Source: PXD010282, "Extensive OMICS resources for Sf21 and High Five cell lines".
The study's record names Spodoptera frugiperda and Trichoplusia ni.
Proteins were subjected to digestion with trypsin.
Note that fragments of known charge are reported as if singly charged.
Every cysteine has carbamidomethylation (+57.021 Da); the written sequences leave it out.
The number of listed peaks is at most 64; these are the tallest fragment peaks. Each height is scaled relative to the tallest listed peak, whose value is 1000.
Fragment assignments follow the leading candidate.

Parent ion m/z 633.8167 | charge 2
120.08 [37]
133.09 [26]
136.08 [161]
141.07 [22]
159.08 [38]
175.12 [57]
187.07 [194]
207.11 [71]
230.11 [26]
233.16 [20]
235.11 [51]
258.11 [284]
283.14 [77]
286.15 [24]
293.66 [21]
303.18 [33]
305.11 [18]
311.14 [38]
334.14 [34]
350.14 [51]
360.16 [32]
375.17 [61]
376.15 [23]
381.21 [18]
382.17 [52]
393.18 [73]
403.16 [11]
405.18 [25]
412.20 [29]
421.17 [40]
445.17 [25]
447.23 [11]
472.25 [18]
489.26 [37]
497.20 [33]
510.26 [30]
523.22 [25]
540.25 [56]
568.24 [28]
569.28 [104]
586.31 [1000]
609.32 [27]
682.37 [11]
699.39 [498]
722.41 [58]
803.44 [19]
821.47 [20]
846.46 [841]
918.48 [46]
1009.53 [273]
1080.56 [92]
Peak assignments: 175.12 y1, 303.18 y2, 489.26 y3, 586.31 y4, 699.39 y5, 846.46 y6, 1009.53 y7, 1080.56 y8, 187.07 b2, 258.11 b3, 421.17 b4, 568.24 b5, 569.28 y4-NH3, 682.37 y5-NH3, 403.16 b4-H2O, 159.08 a2, 230.11 a3, 393.18 a4, 540.25 a5, 207.11 internal AY-CO, 235.11 internal AY, 283.14 internal YF-CO, 311.14 internal YF, 350.14 internal DAY, 382.17 internal AYF, 412.20 internal PWQ, 497.20 internal DAYF, 120.08 immonium F, 136.08 immonium Y
Candidate peptides:
  ADAYFLPWQR [near certain, 99%]
Modifications: none | Calculated mass: 1265.6193 Da | Explained intensity: 88% | Cleavages seen: 8 of 9 | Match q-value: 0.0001 | Neutral mass: 1265.619 Da | Order not fixed by the main ion series: A1-D2